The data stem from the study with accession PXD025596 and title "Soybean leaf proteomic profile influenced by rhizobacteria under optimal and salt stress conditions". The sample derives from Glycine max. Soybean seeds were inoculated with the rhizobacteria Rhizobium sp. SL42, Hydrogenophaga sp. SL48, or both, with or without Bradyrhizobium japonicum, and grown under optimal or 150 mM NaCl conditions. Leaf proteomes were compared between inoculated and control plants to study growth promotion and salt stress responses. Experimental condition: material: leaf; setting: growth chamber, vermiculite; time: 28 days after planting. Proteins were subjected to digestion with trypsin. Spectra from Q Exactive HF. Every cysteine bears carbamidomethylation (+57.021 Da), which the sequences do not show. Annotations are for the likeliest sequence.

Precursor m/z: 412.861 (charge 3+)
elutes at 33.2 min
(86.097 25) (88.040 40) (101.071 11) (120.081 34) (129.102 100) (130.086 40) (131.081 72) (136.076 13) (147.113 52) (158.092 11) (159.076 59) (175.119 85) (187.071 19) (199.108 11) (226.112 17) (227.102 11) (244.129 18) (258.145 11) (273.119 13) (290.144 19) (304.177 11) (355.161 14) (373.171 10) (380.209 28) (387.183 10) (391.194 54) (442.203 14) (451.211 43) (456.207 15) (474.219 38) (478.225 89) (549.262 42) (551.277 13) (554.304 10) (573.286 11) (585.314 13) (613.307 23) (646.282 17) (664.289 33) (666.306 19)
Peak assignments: y(1) 175.119; y(2) 290.144; y(3) 391.194; y(4) 478.225; y(5) 549.262; y(6) 664.289; b(2) 244.129; b(3) 373.171; b(4) 474.219; b(5) 573.286; y(1)-NH3 158.092; y(2)-NH3 273.119; y(6)-H2O 646.282; b(2)-NH3 227.102; b(3)-H2O 355.161; b(4)-H2O 456.207; a(1) 88.040; internal AS-CO 131.081; internal AS 159.076; internal DA 187.071; internal KE 258.145
Top hit: DKETVDASTDR (prob. 99%)
Mods: none | Intensity explained: 58% | Cleavages seen: 9 of 10 | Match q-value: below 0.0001 | Precursor neutral mass: 1235.561 Da